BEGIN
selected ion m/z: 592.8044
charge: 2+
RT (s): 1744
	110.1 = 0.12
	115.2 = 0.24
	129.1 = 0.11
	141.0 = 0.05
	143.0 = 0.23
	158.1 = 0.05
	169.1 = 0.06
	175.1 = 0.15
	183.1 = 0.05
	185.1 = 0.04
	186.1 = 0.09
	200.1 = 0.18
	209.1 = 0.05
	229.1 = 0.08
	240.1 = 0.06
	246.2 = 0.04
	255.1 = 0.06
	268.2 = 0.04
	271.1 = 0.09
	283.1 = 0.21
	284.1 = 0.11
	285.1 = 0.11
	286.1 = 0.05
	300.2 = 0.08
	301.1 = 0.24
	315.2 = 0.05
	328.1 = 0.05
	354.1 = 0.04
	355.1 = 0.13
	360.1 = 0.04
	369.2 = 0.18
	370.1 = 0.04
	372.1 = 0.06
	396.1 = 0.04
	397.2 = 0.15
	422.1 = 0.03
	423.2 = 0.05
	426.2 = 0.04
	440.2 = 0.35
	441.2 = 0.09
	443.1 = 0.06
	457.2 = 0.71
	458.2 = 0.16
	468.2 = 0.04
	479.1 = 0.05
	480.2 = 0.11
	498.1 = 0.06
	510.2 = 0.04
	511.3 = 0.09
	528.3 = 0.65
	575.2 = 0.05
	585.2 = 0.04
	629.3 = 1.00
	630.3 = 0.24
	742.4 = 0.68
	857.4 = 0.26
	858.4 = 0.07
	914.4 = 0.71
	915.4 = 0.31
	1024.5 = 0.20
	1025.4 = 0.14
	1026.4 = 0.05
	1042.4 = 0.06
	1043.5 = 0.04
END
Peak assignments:
ion	m/z
y1	175.1
y2	246.2
y4	360.1
y5	457.2
y6	528.3
y7	629.3
y7++	315.2
y8	742.4
y9	857.4
y10	914.4
b2	143.0
b3	271.1
b4	328.1
b5	443.1
y1-NH3	158.1
y2-NH3	229.1
y5-NH3	440.2
y6-NH3	511.3
y11-H2O	1024.5
b5-NH3	426.2
a2	115.2
a4	300.2
y5-NH3 isotope	441.2
y5 isotope	458.2
y7 isotope	630.3
y9 isotope	858.4
y10 isotope	915.4
Best hit: AAQGDITAPGGAR, 0.99
Mods: none
Elemental formula: C48H81N17O18
Mass error: -0.3 ppm
Intensity explained: 69%
Backbone bonds with an ion: 10 of 12
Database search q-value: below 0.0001
Observed mass: 1183.594 Da
Residues the ladder does not order: none

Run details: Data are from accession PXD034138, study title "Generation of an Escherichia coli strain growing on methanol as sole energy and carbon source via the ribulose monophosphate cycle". The sample was obtained from Escherichia coli. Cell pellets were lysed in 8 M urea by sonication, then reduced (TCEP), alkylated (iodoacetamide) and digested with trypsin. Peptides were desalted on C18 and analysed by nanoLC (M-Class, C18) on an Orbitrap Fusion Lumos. The sample: material: cells. The proteins underwent trypsin digestion. For these measurements the instrument was Orbitrap Fusion Lumos. MS2 resolution: low (0.5 m/z tolerance).